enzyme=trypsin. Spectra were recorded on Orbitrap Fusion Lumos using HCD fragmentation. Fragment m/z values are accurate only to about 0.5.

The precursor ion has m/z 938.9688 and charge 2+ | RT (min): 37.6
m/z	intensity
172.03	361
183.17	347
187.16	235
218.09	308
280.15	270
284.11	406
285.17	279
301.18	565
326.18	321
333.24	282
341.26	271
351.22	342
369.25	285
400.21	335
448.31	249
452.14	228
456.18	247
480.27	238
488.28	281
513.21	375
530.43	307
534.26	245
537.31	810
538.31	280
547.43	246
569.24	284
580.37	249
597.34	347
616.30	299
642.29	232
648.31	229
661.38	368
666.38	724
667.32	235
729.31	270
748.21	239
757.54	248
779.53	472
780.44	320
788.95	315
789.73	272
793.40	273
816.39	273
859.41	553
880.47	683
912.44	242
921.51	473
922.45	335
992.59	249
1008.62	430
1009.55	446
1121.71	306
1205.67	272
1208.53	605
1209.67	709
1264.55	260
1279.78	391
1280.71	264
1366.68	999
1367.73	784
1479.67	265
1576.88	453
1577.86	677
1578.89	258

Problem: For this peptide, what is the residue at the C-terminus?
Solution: Lysine, written K.

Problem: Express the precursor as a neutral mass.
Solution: Neutral mass: 1875.923 Da; formula: (m/z − 1.00728) × 2.

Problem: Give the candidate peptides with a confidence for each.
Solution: NGEPLSASIQTIEGFDAK
Reliability: 0.99

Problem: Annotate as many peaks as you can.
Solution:
- y2, 218.09
- y3, 333.24
- y4, 480.27
- y5, 537.31
- y6, 666.38
- y7, 779.53
- y8, 880.47
- y9, 1008.62
- y10, 1121.71
- y11, 1208.53
- y12, 1279.78
- y13, 1366.68
- y14, 1479.67
- y15, 1576.88
- y15++, 788.95
- b2, 172.03
- b3, 301.18
- y6-H2O, 648.31
- b3-NH3, 284.11
- b6-H2O, 580.37
- y5 isotope, 538.31
- y6 isotope, 667.32
- y12 isotope, 1280.71
- y13 isotope, 1367.73

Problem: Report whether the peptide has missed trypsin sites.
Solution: No, none.

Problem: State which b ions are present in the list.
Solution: b2 and b3.

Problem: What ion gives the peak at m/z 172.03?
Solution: Peak m/z 172.03 -> b2: the first 2 residues (NG), charge 1+.

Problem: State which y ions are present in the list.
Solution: y2, y3, y4, y5, y6, y7, y8, y9, y10, y11, y12, y13, y14 and y15.